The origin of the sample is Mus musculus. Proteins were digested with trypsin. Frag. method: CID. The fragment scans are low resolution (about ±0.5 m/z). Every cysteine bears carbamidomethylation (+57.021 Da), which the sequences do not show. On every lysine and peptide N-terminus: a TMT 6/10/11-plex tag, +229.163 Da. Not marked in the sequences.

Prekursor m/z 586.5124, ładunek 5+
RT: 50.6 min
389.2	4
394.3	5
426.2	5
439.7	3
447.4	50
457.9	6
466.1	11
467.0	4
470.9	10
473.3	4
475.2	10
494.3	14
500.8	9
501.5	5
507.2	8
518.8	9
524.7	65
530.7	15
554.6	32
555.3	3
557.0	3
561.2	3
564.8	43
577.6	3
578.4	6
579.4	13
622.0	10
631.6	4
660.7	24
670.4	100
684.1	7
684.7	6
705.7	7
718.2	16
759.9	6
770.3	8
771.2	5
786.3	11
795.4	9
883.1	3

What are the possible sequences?
ATSGACTASQPQEAPPKPAEDK, probability 0.99

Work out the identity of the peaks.
| m/z | ion |
|---|---|
| 622.0 | y7 2+ |
| 670.4 | y8 2+ +P |
| 883.1 | y12 2+ |
| 718.2 | y16 3+ |
| 518.8 | b9 2+ |
| 759.9 | b13 2+ |
| 473.3 | y2-H2O |
| 786.3 | b14-H2O 2+ |
| 795.4 | b14 2+ or y18 3+ |

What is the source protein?
Putative lipid scramblase CLPTM1 (Clptm1, Q8VBZ3), residues 640 to 661.

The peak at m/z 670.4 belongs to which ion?
What appears at m/z 670.4 is y8 2+, namely the last 8 residues (PPKPAEDK), charge 2+.

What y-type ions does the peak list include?
y7, y8, y12 and y16.

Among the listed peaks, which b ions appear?
b9 and b13.